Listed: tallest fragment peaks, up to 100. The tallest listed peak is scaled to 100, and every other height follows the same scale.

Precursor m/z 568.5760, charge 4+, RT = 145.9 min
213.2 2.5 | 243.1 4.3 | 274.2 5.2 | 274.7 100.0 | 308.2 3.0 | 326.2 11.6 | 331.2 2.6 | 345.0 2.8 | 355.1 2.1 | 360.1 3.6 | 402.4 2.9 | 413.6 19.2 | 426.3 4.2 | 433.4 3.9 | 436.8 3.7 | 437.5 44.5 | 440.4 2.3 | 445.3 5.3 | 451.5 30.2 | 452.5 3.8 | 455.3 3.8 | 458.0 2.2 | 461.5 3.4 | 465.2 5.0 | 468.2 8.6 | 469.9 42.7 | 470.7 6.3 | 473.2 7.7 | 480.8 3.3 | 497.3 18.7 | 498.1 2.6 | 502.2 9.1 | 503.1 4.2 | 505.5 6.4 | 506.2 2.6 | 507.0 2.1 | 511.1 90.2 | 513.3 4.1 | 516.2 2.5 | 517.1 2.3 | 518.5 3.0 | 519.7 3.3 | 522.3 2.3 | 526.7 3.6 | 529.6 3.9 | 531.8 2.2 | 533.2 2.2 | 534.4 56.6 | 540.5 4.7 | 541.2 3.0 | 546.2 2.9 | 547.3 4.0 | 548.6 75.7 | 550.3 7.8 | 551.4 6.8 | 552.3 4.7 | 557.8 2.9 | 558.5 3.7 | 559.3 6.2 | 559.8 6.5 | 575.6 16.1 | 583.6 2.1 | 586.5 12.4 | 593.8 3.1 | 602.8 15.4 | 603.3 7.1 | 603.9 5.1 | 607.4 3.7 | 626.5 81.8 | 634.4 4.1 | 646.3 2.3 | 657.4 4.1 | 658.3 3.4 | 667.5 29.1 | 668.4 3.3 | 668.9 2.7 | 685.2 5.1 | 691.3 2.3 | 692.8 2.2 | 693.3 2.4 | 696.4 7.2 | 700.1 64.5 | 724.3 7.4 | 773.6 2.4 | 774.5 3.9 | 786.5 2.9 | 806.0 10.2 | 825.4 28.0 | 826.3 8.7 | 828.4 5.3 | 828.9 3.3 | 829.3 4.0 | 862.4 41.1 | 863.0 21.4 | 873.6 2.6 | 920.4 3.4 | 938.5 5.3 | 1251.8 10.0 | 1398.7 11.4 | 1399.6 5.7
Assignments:
451.5  y1
548.6  y2
274.7  y2++
873.6  y5
437.5  y5++
511.1  y6++
602.8  y8++
667.5  y9++
468.2  b1
696.4  b3
825.4  b4
413.6  b4++
938.5  b5
469.9  b5++
534.4  b6++
1251.8  b8
626.5  b8++
1398.7  b9
700.1  b9++
806.0  b11++
862.4  b12++
440.4  a1
452.5  y1 iso1
826.3  b4 iso1
1399.6  b9 iso1
Best hit: [TMTpro]-YVEELEALFPDLPK[TMTpro]
Match probability: 99%
Competing matches: none
Mods: a TMTpro tag on the N-terminus and a TMTpro tag on K14
Molecular formula: C95[13C]14H169N17[15N]4O30
Explained intensity: 69%
Protein match: Exopolyphosphatase PRUNE1 (Prune1, Q8BIW1)
Location: 197-210
Protein's organism: Mus musculus
Stretches of unproven order: V2-E3, A7-L8, P10-D11

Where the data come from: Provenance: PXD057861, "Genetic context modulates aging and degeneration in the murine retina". Species: Mus musculus. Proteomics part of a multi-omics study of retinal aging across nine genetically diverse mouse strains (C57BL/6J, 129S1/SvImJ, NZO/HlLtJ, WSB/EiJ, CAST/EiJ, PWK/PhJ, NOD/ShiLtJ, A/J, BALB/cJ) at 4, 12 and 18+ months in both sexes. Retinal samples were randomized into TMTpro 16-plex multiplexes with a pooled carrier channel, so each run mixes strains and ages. Sample details: material: retina; mixed conditions: nine mouse strains at 4, 12 and 18 months, both sexes, plus pooled carrier channel. The proteins underwent trypsin digestion. The peptide ions were fragmented by CID; the mass spectrometer was Orbitrap Eclipse. Low-resolution MS/MS; allow 0.5 m/z on fragment masses.